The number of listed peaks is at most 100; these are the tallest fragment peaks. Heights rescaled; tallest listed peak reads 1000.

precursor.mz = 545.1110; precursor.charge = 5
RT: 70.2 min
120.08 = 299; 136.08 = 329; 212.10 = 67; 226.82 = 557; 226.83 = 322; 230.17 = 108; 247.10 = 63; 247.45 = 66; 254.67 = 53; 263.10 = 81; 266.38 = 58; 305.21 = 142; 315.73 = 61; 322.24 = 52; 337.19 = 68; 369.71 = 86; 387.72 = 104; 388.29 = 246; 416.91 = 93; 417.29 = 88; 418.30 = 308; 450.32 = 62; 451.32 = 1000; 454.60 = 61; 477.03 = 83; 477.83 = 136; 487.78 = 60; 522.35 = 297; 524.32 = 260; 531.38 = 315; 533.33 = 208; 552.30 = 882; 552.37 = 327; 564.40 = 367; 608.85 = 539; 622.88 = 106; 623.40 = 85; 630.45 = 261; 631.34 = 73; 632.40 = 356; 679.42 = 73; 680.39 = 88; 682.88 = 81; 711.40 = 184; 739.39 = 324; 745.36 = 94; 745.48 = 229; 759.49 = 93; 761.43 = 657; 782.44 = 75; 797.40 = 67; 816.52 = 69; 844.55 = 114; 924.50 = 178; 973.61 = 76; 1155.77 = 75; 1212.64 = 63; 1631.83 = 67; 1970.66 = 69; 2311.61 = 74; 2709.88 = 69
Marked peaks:
imm(F) 120.08
cleaved tag 305.21
b4^2 387.72
y1 451.32
y3^2 477.83
b6^2 487.78
y2 522.35
b7^2 552.30
b8^2 608.85
b11^2 797.40
Rank 1: (+304.21)-TRPDLSEIFDDSSK(+304.21)AK(+304.21)
Certainty: 99%
Chemical formula: C101[13C]21H200N24[15N]6O38
Calculated mass: 2720.5166 Da
Bond coverage: 8 of 15
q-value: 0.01
Neutral mass: 2720.519 Da
Order not fixed by the main ion series: T1-D4, L5-S6, F9-D11

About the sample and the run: Proteolytic enzyme: trypsin. MS/MS acquired on Orbitrap Fusion Lumos.